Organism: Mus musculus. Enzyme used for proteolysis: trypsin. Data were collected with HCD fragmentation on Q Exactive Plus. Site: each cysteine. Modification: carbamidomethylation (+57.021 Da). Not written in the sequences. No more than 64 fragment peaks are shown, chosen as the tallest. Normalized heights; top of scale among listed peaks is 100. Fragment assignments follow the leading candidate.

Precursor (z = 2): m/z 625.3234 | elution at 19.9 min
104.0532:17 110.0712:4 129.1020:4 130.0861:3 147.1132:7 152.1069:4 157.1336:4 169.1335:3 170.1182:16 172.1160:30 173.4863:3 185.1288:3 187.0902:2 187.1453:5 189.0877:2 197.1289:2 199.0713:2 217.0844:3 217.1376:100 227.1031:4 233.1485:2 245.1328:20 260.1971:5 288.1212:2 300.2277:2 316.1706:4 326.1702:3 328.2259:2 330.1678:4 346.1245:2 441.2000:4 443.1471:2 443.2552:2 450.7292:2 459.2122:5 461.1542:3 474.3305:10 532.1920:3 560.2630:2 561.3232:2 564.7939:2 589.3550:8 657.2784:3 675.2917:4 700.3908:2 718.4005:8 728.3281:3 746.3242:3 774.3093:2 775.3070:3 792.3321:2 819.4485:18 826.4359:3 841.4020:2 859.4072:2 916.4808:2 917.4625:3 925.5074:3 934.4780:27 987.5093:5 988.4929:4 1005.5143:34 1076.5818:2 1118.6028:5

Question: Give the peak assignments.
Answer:
m/z 147.1132: y1
m/z 260.1971: y2
m/z 474.3305: y3
m/z 589.3550: y4
m/z 718.4005: y5
m/z 819.4485: y6
m/z 934.4780: y7
m/z 1005.5143: y8
m/z 1118.6028: y9
m/z 245.1328: b2
m/z 316.1706: b3
m/z 129.1020: y1-H2O
m/z 130.0861: y1-NH3
m/z 700.3908: y5-H2O
m/z 987.5093: y8-H2O
m/z 988.4929: y8-NH3
m/z 217.1376: a2
m/z 157.1336: int. LA-CO
m/z 185.1288: int. LA
m/z 189.0877: int. DT-CO
m/z 199.0713: int. DT-H2O
m/z 217.0844: int. DT
m/z 288.1212: int. ADT
m/z 300.2277: int. K[hydroxyisobutyryl]L-CO
m/z 328.2259: int. K[hydroxyisobutyryl]L
m/z 330.1678: int. DK[hydroxyisobutyryl]
m/z 346.1245: int. DTE
m/z 441.2000: int. EDK[hydroxyisobutyryl]-H2O
m/z 443.2552: int. DK[hydroxyisobutyryl]L
m/z 459.2122: int. EDK[hydroxyisobutyryl]
m/z 461.1542: int. DTED
m/z 104.0532: imm(M)

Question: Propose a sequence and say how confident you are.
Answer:
- MLADTEDK[hydroxyisobutyryl]LK (prob. 90%)

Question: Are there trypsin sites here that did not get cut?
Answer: Missed cleavages: none.